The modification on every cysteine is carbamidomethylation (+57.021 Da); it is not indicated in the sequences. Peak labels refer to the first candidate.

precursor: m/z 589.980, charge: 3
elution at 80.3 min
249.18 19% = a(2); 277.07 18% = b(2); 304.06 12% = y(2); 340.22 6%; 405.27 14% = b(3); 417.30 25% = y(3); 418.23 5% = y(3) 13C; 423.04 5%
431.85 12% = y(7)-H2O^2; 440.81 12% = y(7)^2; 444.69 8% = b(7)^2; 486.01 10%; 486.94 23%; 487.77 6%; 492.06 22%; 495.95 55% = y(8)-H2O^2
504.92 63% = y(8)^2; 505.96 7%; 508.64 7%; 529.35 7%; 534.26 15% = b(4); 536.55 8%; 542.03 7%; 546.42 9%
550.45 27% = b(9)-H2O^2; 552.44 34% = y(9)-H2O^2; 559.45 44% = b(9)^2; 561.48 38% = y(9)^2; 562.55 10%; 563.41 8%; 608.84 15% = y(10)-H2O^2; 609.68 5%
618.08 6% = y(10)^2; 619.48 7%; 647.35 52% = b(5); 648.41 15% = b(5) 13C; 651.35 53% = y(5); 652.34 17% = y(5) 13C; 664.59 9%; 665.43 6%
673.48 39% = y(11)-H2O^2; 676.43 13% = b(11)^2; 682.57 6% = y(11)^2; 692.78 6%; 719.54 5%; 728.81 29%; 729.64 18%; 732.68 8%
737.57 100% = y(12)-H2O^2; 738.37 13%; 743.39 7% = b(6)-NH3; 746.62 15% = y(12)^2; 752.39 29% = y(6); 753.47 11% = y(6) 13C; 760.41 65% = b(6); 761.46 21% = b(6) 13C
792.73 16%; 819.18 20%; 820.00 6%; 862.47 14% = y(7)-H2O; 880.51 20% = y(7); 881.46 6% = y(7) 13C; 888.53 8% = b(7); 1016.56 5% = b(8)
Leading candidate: IYQELIQQTAYLER
Chance of being right: 99%
Calculated monoisotopic mass: 1766.9203 Da; Backbone bonds with an ion: 10 of 13; Taxon: Mesomycoplasma hyopneumoniae

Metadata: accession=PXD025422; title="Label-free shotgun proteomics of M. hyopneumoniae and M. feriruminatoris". The study's record names Mesomycoplasma hyopneumoniae 232 and Mycoplasma feriruminatoris. Recorded for this sample: strain: 232; material: cells; medium: Hayflick medium without glucose with 0.5% sodium pyruvate; time: 48 h growth. Digestion: trypsin. Data were collected with CID fragmentation on LTQ Orbitrap Velos. Low-resolution MS/MS; allow 0.5 m/z on fragment masses.